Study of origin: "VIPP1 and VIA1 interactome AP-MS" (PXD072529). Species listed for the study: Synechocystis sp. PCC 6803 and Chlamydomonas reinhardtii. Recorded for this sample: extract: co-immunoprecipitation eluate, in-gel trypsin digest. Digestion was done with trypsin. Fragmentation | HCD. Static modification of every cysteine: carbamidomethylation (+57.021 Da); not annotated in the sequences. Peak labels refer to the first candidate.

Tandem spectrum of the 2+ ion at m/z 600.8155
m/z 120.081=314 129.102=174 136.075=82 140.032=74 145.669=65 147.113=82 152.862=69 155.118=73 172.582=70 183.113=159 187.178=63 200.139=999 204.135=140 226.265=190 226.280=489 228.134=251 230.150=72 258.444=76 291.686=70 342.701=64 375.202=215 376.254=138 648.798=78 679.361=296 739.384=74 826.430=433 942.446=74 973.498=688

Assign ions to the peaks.
imm. F	120.08
y(1)-H2O	129.10
y(1)	147.11
a(2)	200.14
b(2)	228.13
internal-TK	230.15
b(3)	375.20
y(3)	376.25
y(6)	679.36
y(7)	826.43
y(8)	973.50

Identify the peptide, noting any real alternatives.
NLFFSTDTKK
Assignment confidence: 0.99
Close rivals: none found

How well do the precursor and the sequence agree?
That is an error of -1.8 ppm, since the calculated m/z is 600.8166.

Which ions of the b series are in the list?
b2 and b3.